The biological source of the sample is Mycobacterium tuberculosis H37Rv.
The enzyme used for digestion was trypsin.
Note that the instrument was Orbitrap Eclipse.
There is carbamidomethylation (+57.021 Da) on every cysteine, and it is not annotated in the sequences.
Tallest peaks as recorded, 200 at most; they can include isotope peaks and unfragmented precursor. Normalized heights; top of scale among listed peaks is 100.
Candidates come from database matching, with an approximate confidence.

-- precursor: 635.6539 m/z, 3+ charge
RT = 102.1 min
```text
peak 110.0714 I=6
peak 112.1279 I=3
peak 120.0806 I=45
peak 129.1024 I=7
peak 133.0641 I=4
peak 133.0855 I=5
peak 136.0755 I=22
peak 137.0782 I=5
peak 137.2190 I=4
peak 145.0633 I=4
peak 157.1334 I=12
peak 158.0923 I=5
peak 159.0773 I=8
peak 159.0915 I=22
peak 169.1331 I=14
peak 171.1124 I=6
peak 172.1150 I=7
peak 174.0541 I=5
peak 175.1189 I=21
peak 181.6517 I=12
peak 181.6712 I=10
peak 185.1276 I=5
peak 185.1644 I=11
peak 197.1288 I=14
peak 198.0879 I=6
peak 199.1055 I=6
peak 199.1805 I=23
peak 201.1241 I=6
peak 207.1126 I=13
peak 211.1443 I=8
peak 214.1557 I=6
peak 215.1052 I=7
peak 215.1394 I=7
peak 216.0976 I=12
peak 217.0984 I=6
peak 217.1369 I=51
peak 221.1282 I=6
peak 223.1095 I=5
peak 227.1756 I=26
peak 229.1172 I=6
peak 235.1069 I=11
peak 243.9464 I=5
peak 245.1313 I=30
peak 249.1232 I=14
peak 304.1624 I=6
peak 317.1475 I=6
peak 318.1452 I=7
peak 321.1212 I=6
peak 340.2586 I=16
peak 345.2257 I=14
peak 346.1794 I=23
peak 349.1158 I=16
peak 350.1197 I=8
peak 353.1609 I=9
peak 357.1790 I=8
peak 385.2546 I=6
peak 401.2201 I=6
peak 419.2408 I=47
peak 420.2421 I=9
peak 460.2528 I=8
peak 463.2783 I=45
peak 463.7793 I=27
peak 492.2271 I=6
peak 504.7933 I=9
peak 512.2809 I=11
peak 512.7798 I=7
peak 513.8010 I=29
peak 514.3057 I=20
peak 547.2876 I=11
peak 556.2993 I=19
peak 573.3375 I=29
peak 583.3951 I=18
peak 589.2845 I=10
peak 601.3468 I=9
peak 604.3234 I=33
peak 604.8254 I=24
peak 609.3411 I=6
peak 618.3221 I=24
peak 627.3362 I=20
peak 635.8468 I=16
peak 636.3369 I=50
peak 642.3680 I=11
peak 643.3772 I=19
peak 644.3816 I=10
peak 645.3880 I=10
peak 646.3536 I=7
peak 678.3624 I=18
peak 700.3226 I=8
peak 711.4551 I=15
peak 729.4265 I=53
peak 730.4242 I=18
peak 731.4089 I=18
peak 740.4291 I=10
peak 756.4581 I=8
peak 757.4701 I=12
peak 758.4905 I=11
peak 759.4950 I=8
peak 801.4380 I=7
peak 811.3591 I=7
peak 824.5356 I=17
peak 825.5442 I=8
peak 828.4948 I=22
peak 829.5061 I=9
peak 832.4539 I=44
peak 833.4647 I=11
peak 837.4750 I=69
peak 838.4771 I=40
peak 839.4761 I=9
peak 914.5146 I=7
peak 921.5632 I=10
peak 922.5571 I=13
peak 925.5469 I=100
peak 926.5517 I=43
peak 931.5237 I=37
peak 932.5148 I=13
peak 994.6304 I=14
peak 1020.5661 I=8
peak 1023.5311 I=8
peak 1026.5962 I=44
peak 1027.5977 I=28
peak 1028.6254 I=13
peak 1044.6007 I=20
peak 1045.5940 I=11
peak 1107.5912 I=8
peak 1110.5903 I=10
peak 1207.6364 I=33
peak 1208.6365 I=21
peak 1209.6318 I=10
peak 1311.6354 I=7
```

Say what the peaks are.
110.0714: immonium H; 120.0806: immonium F; 158.0923: y1-NH3+; 159.0915: immonium W; 175.1189: y1+; 207.1126: a2+; 217.0984: b2-H2O+; 235.1069: b2+; 317.1475: int. TNT; 318.1452: b3-H2O+; 419.2408: y3+; 420.2421: y3+ isotope; 512.2809: y8++; 512.7798: y8++ isotope; 547.2876: y9-NH3++; 556.2993: y4+; 604.3234: y10++; 604.8254: y10++ isotope; 627.3362: y5+; 740.4291: y6+; 837.4750: y7+; 838.4771: y7+ isotope; 839.4761: y7+ 2nd isotope; 1110.5903: y9+; 1207.6364: y10+; 1208.6365: y10+ isotope; 1209.6318: y10+ 2nd isotope

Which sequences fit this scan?
- FSTNTFPSWPLAHPFR, secure
Likely co-fragmented peptide: MITPVGVLDLGR/2 at m/z 635.86, with 245.1313: b2+; 345.2257: y3+; 346.1794: b3+; 460.2528: y4+; 573.3375: y5+; 729.4265: y7+; 828.4948: y8+; 925.5469: y9+; 1026.5962: y10+